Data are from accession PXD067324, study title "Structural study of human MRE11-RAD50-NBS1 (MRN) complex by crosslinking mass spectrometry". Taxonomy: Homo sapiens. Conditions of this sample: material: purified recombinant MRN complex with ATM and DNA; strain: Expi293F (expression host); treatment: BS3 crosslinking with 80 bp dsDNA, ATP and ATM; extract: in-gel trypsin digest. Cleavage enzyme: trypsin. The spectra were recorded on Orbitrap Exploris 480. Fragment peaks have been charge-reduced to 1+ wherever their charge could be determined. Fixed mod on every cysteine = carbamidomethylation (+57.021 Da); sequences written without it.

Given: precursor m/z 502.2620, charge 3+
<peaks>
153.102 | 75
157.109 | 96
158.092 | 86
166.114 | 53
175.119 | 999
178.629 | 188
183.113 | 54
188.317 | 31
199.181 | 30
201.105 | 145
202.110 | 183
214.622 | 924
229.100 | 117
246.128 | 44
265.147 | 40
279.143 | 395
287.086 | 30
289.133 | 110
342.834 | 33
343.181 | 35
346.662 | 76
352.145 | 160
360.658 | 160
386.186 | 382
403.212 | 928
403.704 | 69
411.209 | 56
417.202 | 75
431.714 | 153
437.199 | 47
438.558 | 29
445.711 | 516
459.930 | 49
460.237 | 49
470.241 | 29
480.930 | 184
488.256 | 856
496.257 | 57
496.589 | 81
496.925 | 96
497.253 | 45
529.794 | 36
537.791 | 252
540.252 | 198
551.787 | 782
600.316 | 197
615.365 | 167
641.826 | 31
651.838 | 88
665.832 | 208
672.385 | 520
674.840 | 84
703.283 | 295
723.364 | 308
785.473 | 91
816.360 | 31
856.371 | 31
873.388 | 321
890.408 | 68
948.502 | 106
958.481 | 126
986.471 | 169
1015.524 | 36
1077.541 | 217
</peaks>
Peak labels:
b2^2: 157.109
y1-17: 158.092
y1: 175.119
internal PM-28: 201.105
y3^2: 202.110
b3^2: 214.622
internal PM: 229.100
b4^2: 279.143
y2-17: 289.133
b5-17^2: 352.145
b5^2: 360.658
y3-17: 386.186
y3: 403.212
b3-17: 411.209
b6^2: 417.202
b7-17^2: 437.199
b7^2: 445.711
precursor-18^3: 496.257
precursor-17^3: 496.589
precursor-17^3 iso1: 496.925
b4-17: 540.252
b9^2: 551.787
b10^2: 600.316
y5: 615.365
b11^2: 665.832
y6: 672.385
y11^2: 674.840
b5-17: 703.283
y7: 785.473
b6-17: 816.360
b7-17: 873.388
b7: 890.408
y8: 948.502
b8-17: 986.471
y9: 1077.541
Matches:
- RRDEM[+31.9898]LGLVPMR	0.90
Formula: C61H109N21O19S2; Calculated monoisotopic mass: 1503.7650 Da; Precursor error: -0.6 ppm; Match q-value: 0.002; Source protein: DNA repair protein RAD50 (RAD50, Q92878); Protein's organism: Homo sapiens; Residues the ladder does not order: L8-V9